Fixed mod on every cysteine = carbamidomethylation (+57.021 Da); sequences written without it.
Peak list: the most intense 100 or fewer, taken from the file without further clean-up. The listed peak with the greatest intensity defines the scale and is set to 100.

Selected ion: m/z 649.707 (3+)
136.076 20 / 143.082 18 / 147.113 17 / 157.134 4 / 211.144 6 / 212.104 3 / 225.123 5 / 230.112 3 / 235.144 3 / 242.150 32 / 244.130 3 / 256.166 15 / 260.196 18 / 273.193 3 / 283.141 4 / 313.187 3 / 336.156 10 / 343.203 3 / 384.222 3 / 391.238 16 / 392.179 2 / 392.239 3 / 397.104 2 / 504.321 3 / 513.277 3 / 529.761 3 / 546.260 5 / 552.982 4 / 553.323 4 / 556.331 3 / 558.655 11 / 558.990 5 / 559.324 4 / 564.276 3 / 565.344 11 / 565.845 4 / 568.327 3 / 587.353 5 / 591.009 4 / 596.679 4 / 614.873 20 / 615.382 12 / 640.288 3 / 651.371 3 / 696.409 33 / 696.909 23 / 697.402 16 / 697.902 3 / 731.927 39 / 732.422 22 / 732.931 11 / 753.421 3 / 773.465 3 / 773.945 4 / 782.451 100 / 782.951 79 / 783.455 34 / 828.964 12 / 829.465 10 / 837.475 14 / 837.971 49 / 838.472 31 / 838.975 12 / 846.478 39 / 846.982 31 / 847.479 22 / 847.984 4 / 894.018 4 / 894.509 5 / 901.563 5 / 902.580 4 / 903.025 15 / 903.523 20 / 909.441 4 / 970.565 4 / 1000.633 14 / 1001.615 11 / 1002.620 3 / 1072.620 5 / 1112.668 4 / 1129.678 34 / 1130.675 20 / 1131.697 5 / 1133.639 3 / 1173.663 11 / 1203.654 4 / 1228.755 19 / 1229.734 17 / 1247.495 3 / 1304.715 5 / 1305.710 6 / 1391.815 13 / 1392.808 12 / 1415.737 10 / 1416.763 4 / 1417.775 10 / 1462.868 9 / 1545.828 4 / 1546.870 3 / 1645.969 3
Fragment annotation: immonium Y (136.08), b2 (143.08), y1 (147.11), int. QT-H2O (212.10), int. QT (230.11), int. LQ (242.15), b3 (256.17), y2 (260.20), int. ALQ (313.19), int. TAY (336.16), b4 (384.22), y3 (391.24), int. YVE (392.18), y3 isotope (392.24), y4 (504.32), int. EVQR (513.28), y9-H2O++ (556.33), y9++ (565.34), y9++ isotope (565.85), y10++ (614.87), y11++ (696.41), y11++ isotope (696.91), y12++ (731.93), y13-NH3++ (773.95), y13++ (782.45), y13++ isotope (782.95), y13++ 2nd isotope (783.46), y14-H2O++ (837.48), y14-NH3++ (837.97), y14-NH3++ isotope (838.47), y14-NH3++ 2nd isotope (838.98), y14++ (846.48), y14++ isotope (846.98), y14++ 2nd isotope (847.48), y14++ 3rd isotope (847.98), y15-H2O++ (894.02), y15-NH3++ (894.51), y7 (901.56), y15++ (903.03), y15++ isotope (903.52), y8 (1000.63), y9 (1129.68), y9 isotope (1130.68), y10 (1228.76), y11 (1391.82), y11 isotope (1392.81), y13-NH3 (1546.87)
Assignment: AALQTAYVEVQRLLMLK
Certainty: 99%
Modifications: none | Elemental formula: C88H151N23O24S | Share of listed intensity explained: 74% | From protein: Zinc finger protein 106 (ZNF106, Q9H2Y7) | Taxon: Homo sapiens | Measured neutral mass: 1946.099 Da | Residues the ladder does not order: Q11-L13

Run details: In terms of species, the sample is from Homo sapiens. Conditions of this sample: strain: U2OS; treatment: hydroxyurea; time: 2 h; extract: His10-SUMO-2 conjugate purification (denaturing). Enzymatic digestion was performed using trypsin. Fragment ions were generated by HCD.